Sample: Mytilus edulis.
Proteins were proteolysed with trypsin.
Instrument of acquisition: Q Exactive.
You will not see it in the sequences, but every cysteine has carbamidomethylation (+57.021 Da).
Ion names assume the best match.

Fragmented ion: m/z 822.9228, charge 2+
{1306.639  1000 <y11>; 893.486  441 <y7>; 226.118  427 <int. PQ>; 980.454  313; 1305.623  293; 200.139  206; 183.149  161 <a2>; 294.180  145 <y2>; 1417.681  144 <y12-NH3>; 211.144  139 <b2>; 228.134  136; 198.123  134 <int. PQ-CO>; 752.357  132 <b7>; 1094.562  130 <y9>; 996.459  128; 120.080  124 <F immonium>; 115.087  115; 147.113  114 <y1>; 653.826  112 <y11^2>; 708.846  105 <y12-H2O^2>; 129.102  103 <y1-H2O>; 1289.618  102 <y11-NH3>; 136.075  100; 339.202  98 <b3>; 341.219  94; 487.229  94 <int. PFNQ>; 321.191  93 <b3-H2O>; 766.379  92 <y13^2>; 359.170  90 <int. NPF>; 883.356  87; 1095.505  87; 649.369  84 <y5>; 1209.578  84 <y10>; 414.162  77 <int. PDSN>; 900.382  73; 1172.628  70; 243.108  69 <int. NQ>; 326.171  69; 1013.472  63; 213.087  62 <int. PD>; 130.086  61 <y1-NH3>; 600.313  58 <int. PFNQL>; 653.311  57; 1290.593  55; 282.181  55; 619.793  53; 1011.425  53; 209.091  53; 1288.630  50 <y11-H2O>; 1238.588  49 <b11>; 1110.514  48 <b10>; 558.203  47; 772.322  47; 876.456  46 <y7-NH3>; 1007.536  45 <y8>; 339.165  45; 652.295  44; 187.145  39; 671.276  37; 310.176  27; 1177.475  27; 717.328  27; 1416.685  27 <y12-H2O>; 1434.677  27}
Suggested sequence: IPQPDSNPFNQLFK - 99%
Mods: none
Theoretical neutral mass: 1643.8308 Da
Precursor error: +0.2 ppm
Backbone bonds with an ion: 12 of 13
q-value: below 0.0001
Source protein: very-long-chain enoyl-CoA reductase (MEDL_17053, A0A8S3R6L9)
Residues: 224-237
Measured neutral mass: 1643.831 Da